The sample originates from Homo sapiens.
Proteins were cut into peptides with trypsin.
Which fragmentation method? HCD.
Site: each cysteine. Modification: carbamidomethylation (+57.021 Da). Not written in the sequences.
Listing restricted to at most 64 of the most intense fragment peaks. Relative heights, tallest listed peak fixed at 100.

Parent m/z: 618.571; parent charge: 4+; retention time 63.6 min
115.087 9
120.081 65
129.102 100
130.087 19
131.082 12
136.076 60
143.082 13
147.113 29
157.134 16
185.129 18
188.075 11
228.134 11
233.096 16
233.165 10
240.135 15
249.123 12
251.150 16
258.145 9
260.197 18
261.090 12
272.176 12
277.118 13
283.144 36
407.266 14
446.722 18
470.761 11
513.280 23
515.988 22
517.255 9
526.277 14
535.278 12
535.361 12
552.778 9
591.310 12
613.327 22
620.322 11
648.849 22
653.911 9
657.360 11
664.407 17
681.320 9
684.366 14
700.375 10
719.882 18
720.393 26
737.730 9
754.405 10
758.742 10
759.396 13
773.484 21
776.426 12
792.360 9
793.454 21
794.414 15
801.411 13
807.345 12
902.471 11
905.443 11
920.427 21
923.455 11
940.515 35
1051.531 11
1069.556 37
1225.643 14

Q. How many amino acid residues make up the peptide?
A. A total of 21 residues.

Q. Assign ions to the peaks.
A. 147.113 = y1 +K, 260.197 = y2 +I, 407.266 = y3 +F, 535.361 = y4 +K, 664.407 = y5 +E, 793.454 = y6 +E, 940.515 = y7 +F, 470.761 = y7(2+), 1069.556 = y8 +E, 535.278 = y8(2+), 1225.643 = y10 +GV, 613.327 = y10(2+), 648.849 = y11(2+) +A, 684.366 = y12(2+) +A, 719.882 = y13(2+) +A, 776.426 = y14(2+) +L, 807.345 = b6, 920.427 = b7 +L, 517.255 = b8(2+) +L, 552.778 = b9(2+) +A, 129.102 = y1-H2O, 130.087 = y1-NH3, 526.277 = y8-H2O(2+), 115.087 = internal AA-CO, 143.082 = internal AA, 157.134 = internal LA-CO, 185.129 = internal LA, 228.134 = internal AGV, 240.135 = internal EK-H2O, 249.123 = internal EF-CO, 258.145 = internal EK, 277.118 = internal EF, 120.081 = F immonium

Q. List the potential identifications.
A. M[+15.9949]ESTRWLLAAAGVEFEEKFIK
Conf.: very strong, 98%

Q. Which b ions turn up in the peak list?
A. b6, b7, b8 and b9.

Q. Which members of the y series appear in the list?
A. y1, y2, y3, y4, y5, y6, y7, y8, y10, y11, y12, y13 and y14.